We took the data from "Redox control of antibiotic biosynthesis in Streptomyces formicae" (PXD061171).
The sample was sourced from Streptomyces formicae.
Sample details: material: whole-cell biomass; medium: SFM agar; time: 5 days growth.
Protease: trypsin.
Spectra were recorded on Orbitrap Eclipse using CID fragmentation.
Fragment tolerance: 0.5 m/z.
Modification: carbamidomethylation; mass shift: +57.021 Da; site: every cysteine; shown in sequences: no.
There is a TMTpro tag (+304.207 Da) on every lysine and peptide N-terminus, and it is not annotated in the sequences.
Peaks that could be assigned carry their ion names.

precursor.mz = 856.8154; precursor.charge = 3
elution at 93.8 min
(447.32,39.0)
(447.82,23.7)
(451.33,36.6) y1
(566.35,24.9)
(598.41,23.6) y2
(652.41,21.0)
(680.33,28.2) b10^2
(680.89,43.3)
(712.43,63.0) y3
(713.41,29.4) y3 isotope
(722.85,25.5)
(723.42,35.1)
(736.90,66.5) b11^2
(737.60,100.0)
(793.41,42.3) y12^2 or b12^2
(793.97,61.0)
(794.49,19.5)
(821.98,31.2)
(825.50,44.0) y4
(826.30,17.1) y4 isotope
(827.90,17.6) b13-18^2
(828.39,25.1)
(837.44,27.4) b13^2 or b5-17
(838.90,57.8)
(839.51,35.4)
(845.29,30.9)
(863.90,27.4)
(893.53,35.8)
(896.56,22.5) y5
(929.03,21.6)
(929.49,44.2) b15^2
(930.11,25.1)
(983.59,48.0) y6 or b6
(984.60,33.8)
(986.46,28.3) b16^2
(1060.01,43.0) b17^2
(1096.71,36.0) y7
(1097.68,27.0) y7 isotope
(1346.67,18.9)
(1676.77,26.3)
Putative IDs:
- ALVHEEFGDGIISAINFK [99%]
Mass error: -0.0 ppm
Intensity explained: 46%
Backbone bonds with an ion: 7 of 17
Protein: Cyanate hydratase (cynS, A0A291QDR9)
Neutral mass: 2567.424 Da